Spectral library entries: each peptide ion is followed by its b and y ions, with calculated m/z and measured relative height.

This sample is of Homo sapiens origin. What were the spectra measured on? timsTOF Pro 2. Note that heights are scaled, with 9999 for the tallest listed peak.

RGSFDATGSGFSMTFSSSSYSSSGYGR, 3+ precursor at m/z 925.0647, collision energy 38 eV
232.140 (int. 5483) <y2>, 301.162 (int. 4126) <b3>, 395.204 (int. 5825) <y3>, 452.225 (int. 4660) <y4>, 539.257 (int. 5341) <y5>, 563.257 (int. 1699) <b5>
585.762 (int. 4758) <b12++>, 612.760 (int. 4514) <y12++>, 626.289 (int. 4902) <y6>, 634.294 (int. 3979) <b6>, 651.283 (int. 7231) <b13++>, 686.294 (int. 6552) <y13++>
701.806 (int. 4563) <b14++>, 713.321 (int. 9999) <y7>, 735.342 (int. 5922) <b7>, 736.818 (int. 3786) <y14++>, 775.341 (int. 3542) <b15++>, 792.363 (int. 6943) <b8>
802.338 (int. 4416) <y15++>, 818.857 (int. 2427) <b16++>, 845.854 (int. 5776) <y16++>, 862.373 (int. 4514) <b17++>, 876.385 (int. 6215) <y8>, 879.396 (int. 3108) <b9>
905.889 (int. 5922) <b18++>, 919.388 (int. 4514) <y17++>, 949.405 (int. 4272) <b19++>, 963.417 (int. 2573) <y9>, 991.415 (int. 4709) <y19++>, 1050.449 (int. 1505) <y10>
1074.452 (int. 4709) <b21++>, 1083.485 (int. 1748) <b11>, 1117.968 (int. 4321) <b22++>, 1137.481 (int. 3496) <y11>, 1170.517 (int. 4465) <b12>, 1224.513 (int. 2622) <y12>
1301.558 (int. 1795) <b13>, 1371.581 (int. 1748) <y13>, 1472.629 (int. 1165) <y14>

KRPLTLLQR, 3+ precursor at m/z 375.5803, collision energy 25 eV
265.176 (int. 4780) <y4++>, 303.178 (int. 2412) <y2>, 416.262 (int. 9999) <y3>, 495.340 (int. 4560) <b4>, 529.346 (int. 7587) <y4>, 596.388 (int. 2280) <b5>
630.393 (int. 3071) <y5>, 709.472 (int. 2106) <b6>

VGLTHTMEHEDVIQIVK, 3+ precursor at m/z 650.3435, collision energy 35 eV
246.181 (int. 3027) <y2>, 270.181 (int. 3859) <b3>, 359.265 (int. 5527) <y3>, 371.229 (int. 1622) <b4>, 487.324 (int. 4604) <y4>, 503.742 (int. 6098) <b9++>
540.806 (int. 4035) <y9++>, 568.264 (int. 4343) <b10++>, 600.408 (int. 3772) <y5>, 605.327 (int. 4472) <y10++>, 609.336 (int. 3508) <b6>, 625.777 (int. 3728) <b11++>
675.311 (int. 9999) <b12++>, 699.476 (int. 4604) <y6>, 721.371 (int. 4343) <y12++>, 731.853 (int. 5746) <b13++>, 740.376 (int. 3464) <b7>, 789.901 (int. 2851) <y13++>
795.883 (int. 6972) <b14++>, 814.503 (int. 6445) <y7>, 840.425 (int. 4035) <y14++>, 852.425 (int. 5615) <b15++>, 869.419 (int. 2895) <b8>, 896.967 (int. 2939) <y15++>
925.477 (int. 9691) <y16++>, 943.546 (int. 2632) <y8>, 1006.477 (int. 4211) <b9>, 1080.605 (int. 3332) <y9>, 1135.520 (int. 1578) <b10>, 1340.688 (int. 2456) <y11>
1349.615 (int. 3244) <b12>, 1462.699 (int. 4211) <b13>

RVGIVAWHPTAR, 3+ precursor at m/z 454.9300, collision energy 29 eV
246.156 (int. 1476) <y2>, 291.161 (int. 2291) <y5++>, 313.198 (int. 2048) <b3>, 347.204 (int. 3569) <y3>, 426.282 (int. 1828) <b4>, 444.257 (int. 1629) <y4>
460.267 (int. 2092) <b8++>, 525.351 (int. 3877) <b5>, 554.307 (int. 1960) <y10++>, 581.315 (int. 2666) <y5>, 596.388 (int. 6147) <b6>, 767.395 (int. 5288) <y6>
782.467 (int. 9999) <b7>, 838.432 (int. 1629) <y7>, 919.526 (int. 220) <b8>, 937.500 (int. 969) <y8>

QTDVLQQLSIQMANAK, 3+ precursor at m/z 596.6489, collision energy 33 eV
332.193 (int. 3005) <y3>, 388.210 (int. 3315) <y7++>, 403.230 (int. 5078) <y4>, 444.209 (int. 3833) <b4>, 488.268 (int. 5800) <y9++>, 534.270 (int. 9999) <y5>
552.298 (int. 2746) <y10++>, 557.293 (int. 4765) <b5>, 662.329 (int. 8393) <y6>, 685.352 (int. 1243) <b6>, 722.403 (int. 5283) <y13++>, 775.413 (int. 3213) <y7>
813.410 (int. 3213) <b7>, 862.445 (int. 7616) <y8>, 975.529 (int. 1088) <y9>, 1103.588 (int. 2849) <y10>

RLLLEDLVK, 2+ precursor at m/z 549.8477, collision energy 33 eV
246.181 (int. 716) <y2>, 359.265 (int. 424) <y3>, 383.277 (int. 583) <b3>, 474.292 (int. 550) <y4>, 496.361 (int. 1507) <b4>, 603.335 (int. 500) <y5>
625.403 (int. 3039) <b5>, 716.419 (int. 458) <y6>, 740.430 (int. 9999) <b6>, 829.503 (int. 683) <y7>, 853.514 (int. 6020) <b7>, 942.587 (int. 458) <y8>
952.583 (int. 2273) <b8>

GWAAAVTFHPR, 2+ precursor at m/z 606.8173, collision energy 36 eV
244.108 (int. 3276) <b2>, 272.172 (int. 2619) <y2>, 315.145 (int. 9726) <b3>, 386.182 (int. 2724) <b4>, 409.231 (int. 3518) <y3>, 457.219 (int. 3034) <b5>
556.288 (int. 1069) <b6>, 556.299 (int. 2827) <y4>, 657.336 (int. 9276) <b7>, 657.347 (int. 8725) <y5>, 756.415 (int. 9999) <y6>, 804.404 (int. 2069) <b8>
827.452 (int. 5620) <y7>, 898.489 (int. 2517) <y8>, 969.526 (int. 9032) <y9>, 1038.516 (int. 2551) <b10>

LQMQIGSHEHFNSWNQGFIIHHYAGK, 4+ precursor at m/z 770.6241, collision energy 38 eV
242.150 (int. 3708) <b2>, 373.190 (int. 3474) <b3>, 438.235 (int. 5444) <y4>, 469.764 (int. 5776) <y8++>, 501.249 (int. 2347) <b4>, 543.298 (int. 2207) <y9++>
575.294 (int. 4365) <y5>, 614.333 (int. 4975) <b5>, 635.838 (int. 4226) <y11++>, 654.811 (int. 3239) <b11++>, 692.860 (int. 5585) <y12++>, 712.353 (int. 4460) <y6>
755.349 (int. 5209) <b13++>, 825.437 (int. 3286) <y7>, 829.415 (int. 7792) <y14++>, 848.388 (int. 2771) <b14++>, 886.437 (int. 2910) <y15++>, 905.410 (int. 5961) <b15++>
938.521 (int. 3286) <y8>, 959.971 (int. 5024) <y16++>, 997.950 (int. 9999) <b17++>, 1028.500 (int. 5302) <y17++>, 1071.484 (int. 2910) <b18++>, 1093.022 (int. 5024) <y18++>
1142.611 (int. 1877) <y10>, 1233.578 (int. 2910) <y21++>, 1270.669 (int. 2441) <y11>, 1290.120 (int. 4177) <y22++>

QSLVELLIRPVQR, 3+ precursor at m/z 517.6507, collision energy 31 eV
441.288 (int. 1979) <y7++>, 497.830 (int. 9999) <y8++>, 499.299 (int. 1766) <y4>, 562.351 (int. 3994) <y9++>, 611.885 (int. 6430) <y10++>, 668.427 (int. 6572) <y11++>
711.943 (int. 3039) <y12++>

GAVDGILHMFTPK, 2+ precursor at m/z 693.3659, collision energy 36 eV
400.183 (int. 9999) <b5>, 492.282 (int. 332) <y4>, 513.267 (int. 4096) <b6>, 873.465 (int. 1771) <y7>, 986.549 (int. 2362) <y8>, 1041.519 (int. 3357) <b10>